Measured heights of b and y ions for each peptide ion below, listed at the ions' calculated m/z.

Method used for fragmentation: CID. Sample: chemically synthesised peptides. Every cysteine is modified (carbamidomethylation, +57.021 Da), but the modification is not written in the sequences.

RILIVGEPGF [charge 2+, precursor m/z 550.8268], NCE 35
mz: 166.086, int: 150 (y1)
mz: 223.108, int: 20 (y2)
mz: 320.160, int: 919 (y3)
mz: 383.277, int: 30 (b3)
mz: 391.250, int: 10 (b7²⁺)
mz: 439.777, int: 20 (b8²⁺)
mz: 449.203, int: 40 (y4)
mz: 468.287, int: 420 (b9²⁺)
mz: 496.361, int: 170 (b4)
mz: 506.225, int: 120 (y5)
mz: 595.429, int: 230 (b5)
mz: 605.293, int: 130 (y6)
mz: 652.450, int: 30 (b6)
mz: 718.377, int: 50 (y7)
mz: 781.493, int: 999 (b7)
mz: 935.567, int: 380 (b9)

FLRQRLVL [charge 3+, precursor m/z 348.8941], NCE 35
mz: 132.102, int: 60 (y1)
mz: 392.761, int: 100 (y6²⁺)
mz: 407.756, int: 50 (b6²⁺)
mz: 449.303, int: 90 (y7²⁺)
mz: 457.290, int: 999 (b7²⁺)

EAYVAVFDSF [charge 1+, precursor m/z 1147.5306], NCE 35
mz: 463.219, int: 20 (b4)
mz: 515.214, int: 50 (y4)
mz: 534.256, int: 260 (b5)
mz: 614.282, int: 90 (y5)
mz: 633.324, int: 849 (b6)
mz: 685.319, int: 190 (y6)
mz: 780.393, int: 719 (b7)
mz: 784.388, int: 150 (y7)
mz: 895.420, int: 539 (b8)
mz: 947.451, int: 210 (y8)
mz: 982.452, int: 999 (b9)

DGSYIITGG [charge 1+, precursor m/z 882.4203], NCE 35
mz: 423.151, int: 50 (b4)
mz: 460.277, int: 50 (y5)
mz: 536.235, int: 220 (b5)
mz: 623.340, int: 20 (y6)
mz: 649.319, int: 519 (b6)
mz: 710.372, int: 50 (y7)
mz: 750.367, int: 450 (b7)
mz: 767.393, int: 80 (y8)
mz: 807.388, int: 999 (b8)

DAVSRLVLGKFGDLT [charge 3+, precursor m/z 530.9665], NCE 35
mz: 187.071, int: 120 (b2)
mz: 233.150, int: 10 (y2)
mz: 286.140, int: 80 (b3)
mz: 321.682, int: 90 (b6²⁺)
mz: 348.177, int: 50 (y3)
mz: 369.195, int: 20 (y7²⁺)
mz: 371.216, int: 350 (b7²⁺)
mz: 373.172, int: 10 (b4)
mz: 405.198, int: 30 (y4)
mz: 425.737, int: 470 (y8²⁺)
mz: 427.758, int: 529 (b8²⁺)
mz: 456.269, int: 60 (b9²⁺)
mz: 475.271, int: 40 (y9²⁺)
mz: 520.317, int: 30 (b10²⁺)
mz: 552.266, int: 30 (y5)
mz: 593.851, int: 30 (b11²⁺)
mz: 609.864, int: 20 (y11²⁺)
mz: 622.362, int: 100 (b12²⁺)
mz: 642.357, int: 290 (b6)
mz: 653.380, int: 470 (y12²⁺)
mz: 680.361, int: 290 (y6)
mz: 702.914, int: 559 (y13²⁺)
mz: 736.417, int: 999 (b14²⁺)
mz: 737.383, int: 649 (y7)
mz: 738.433, int: 200 (y14²⁺)
mz: 741.425, int: 360 (b7)
mz: 850.467, int: 500 (y8)
mz: 854.509, int: 130 (b8)
mz: 911.531, int: 20 (b9)
mz: 949.535, int: 10 (y9)

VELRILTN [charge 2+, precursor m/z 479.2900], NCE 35
mz: 229.118, int: 333 (b2)
mz: 234.108, int: 535 (y2)
mz: 342.202, int: 40 (b3)
mz: 347.193, int: 81 (y3)
mz: 362.739, int: 30 (b6²⁺)
mz: 413.263, int: 111 (b7²⁺)
mz: 429.756, int: 30 (y7²⁺)
mz: 460.277, int: 91 (y4)
mz: 498.303, int: 101 (b4)
mz: 611.388, int: 141 (b5)
mz: 616.378, int: 141 (y5)
mz: 724.472, int: 999 (b6)
mz: 729.462, int: 636 (y6)
mz: 825.519, int: 575 (b7)
mz: 858.504, int: 40 (y7)

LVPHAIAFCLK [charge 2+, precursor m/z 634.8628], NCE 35
mz: 480.260, int: 20 (y8²⁺)
mz: 518.309, int: 10 (b5)
mz: 528.787, int: 999 (y9²⁺)
mz: 567.296, int: 10 (y4)
mz: 751.417, int: 30 (y6)
mz: 822.454, int: 40 (y7)
mz: 1056.566, int: 60 (y9)

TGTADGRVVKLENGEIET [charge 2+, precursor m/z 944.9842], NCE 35
mz: 362.192, int: 14 (y3)
mz: 429.227, int: 29 (b9²⁺)
mz: 446.188, int: 57 (b5)
mz: 503.210, int: 14 (b6)
mz: 548.256, int: 14 (y5)
mz: 549.817, int: 29 (b11²⁺)
mz: 614.338, int: 71 (b12²⁺)
mz: 615.832, int: 57 (y11²⁺)
mz: 659.311, int: 143 (b7)
mz: 662.299, int: 57 (y6)
mz: 671.360, int: 157 (b13²⁺)
mz: 699.870, int: 100 (b14²⁺)
mz: 722.394, int: 342 (y13²⁺)
mz: 758.379, int: 128 (b8)
mz: 764.392, int: 342 (b15²⁺)
mz: 779.907, int: 71 (y14²⁺)
mz: 791.342, int: 86 (y7)
mz: 815.426, int: 86 (y15²⁺)
mz: 820.934, int: 243 (b16²⁺)
mz: 857.448, int: 999 (b9)
mz: 865.950, int: 57 (y16²⁺)
mz: 885.455, int: 671 (b17²⁺)
mz: 894.460, int: 200 (y17²⁺)
mz: 904.426, int: 328 (y8)
mz: 985.543, int: 457 (b10)
mz: 1032.521, int: 228 (y9)
mz: 1098.627, int: 385 (b11)
mz: 1131.589, int: 71 (y10)
mz: 1227.669, int: 342 (b12)
mz: 1230.658, int: 43 (y11)
mz: 1341.712, int: 71 (b13)
mz: 1386.759, int: 14 (y12)
mz: 1398.734, int: 29 (b14)
mz: 1443.780, int: 185 (y13)
mz: 1527.776, int: 29 (b15)
mz: 1558.807, int: 14 (y14)
mz: 1640.860, int: 14 (b16)